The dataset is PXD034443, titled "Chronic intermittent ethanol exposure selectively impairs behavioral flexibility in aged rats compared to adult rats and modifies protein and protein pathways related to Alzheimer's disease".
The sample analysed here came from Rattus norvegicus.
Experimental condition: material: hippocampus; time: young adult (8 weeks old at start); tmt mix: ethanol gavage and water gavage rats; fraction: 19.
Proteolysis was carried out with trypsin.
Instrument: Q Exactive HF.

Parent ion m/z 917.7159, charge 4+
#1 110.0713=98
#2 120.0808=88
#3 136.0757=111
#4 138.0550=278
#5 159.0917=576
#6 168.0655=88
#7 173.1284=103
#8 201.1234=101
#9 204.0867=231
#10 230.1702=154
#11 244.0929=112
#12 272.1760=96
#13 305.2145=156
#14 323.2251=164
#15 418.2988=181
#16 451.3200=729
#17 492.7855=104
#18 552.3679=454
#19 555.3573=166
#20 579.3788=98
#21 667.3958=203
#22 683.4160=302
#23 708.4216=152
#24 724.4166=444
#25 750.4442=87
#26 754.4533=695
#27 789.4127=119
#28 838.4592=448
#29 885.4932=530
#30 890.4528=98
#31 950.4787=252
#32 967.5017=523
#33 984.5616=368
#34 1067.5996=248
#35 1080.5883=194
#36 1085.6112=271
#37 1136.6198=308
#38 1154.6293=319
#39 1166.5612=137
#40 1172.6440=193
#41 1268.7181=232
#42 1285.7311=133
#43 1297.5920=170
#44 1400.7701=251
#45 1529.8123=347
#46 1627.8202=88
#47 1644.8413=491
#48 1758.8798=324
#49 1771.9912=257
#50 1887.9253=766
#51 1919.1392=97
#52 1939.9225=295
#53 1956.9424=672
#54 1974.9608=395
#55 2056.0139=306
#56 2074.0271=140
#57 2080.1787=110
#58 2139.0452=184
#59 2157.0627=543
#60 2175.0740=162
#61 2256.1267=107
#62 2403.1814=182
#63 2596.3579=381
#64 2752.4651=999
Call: [TMTpro]-IHQAMVTSLNEDNESVTVEWIENGDTK[TMTpro]
Est. probability: 99%
Modifications: a TMTpro tag on the N-terminus and a TMTpro tag on K27; Share of listed intensity explained: 55%
Matched peaks: 110.0713 imm(H), 159.0917 imm(W), 173.1284 int(VT-CO), 201.1234 int(VT), 244.0929 int(NE), 305.2145 intact tag, 418.2988 b1, 451.3200 y1, 492.7855 b6^2, 552.3679 y2, 555.3573 b2, 667.3958 y3, 683.4160 b3, 724.4166 y4, 754.4533 b4, 789.4127 y11-H2O^2, 838.4592 y5, 885.4932 b5, 950.4787 y6-NH3, 967.5017 y6, 984.5616 b6, 1067.5996 b7-H2O, 1080.5883 y7, 1085.6112 b7, 1154.6293 b8-H2O, 1172.6440 b8, 1285.7311 b9, 1956.9424 b15-NH3, 2056.0139 b16-NH3, 2157.0627 b17-NH3, 2256.1267 b18-NH3